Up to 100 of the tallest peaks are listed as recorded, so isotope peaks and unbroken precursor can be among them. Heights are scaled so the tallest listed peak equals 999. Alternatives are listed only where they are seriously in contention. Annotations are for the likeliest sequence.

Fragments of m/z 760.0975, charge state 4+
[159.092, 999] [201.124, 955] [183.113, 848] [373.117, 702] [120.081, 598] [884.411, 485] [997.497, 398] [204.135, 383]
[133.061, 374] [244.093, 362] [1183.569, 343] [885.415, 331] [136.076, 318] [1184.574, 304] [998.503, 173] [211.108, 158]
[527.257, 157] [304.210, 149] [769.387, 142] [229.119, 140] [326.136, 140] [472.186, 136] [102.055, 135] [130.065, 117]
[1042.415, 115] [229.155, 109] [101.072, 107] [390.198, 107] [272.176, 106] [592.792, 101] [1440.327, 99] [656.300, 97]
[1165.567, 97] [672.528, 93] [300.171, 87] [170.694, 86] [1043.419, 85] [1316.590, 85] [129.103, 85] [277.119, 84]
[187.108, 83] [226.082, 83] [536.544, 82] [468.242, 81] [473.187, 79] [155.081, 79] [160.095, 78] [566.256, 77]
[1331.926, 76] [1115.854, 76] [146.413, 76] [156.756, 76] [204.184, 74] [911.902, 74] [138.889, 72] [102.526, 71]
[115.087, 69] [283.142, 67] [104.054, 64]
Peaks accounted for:
* 204.14 = y2 +GK
* 390.20 = y4 +AD
* 527.26 = y5 +H
* 656.30 = y6 +E
* 769.39 = y7 +I
* 884.41 = y8 +D
* 997.50 = y9 +L
* 1183.57 = y10 +W
* 229.12 = b2 +EV
* 129.10 = y1-H2O
* 187.11 = y2-NH3
* 1165.57 = y10-H2O
* 211.11 = b2-H2O
* 326.14 = b3-H2O
* 102.06 = a1
* 201.12 = a2
* 244.09 = internal-DQ
* 272.18 = internal-IW-CO
* 300.17 = internal-IW
* 373.12 = internal-PC(+57.02)D
* 472.19 = internal-PC(+57.02)DV
* 101.07 = Q immonium
* 120.08 = F immonium
* 159.09 = W immonium
* 160.10 = W immonium 13C
* 473.19 = internal-PC(+57.02)DV 13C
* 885.42 = y8 13C
* 998.50 = y9 13C
* 1184.57 = y10 13C
Call: EVDQGFDDHNLPC(+57.02)DVIWLDIEHADGK (fairly high)
PTMs: carbamidomethylation on C13
Bonds covered: 9 of 25
Organism: Homo sapiens
Precursor neutral mass: 3036.361 Da
Termini: one end was not made by the enzyme

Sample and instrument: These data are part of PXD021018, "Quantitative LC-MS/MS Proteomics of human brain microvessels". The sample comes from Homo sapiens. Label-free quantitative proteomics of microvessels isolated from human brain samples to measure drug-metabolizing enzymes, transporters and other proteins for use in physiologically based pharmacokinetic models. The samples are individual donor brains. Sample conditions: material: brain microvessels; extract: tryptic peptides (FASP). Proteins were proteolysed with trypsin. Acquired on Q Exactive HF with HCD.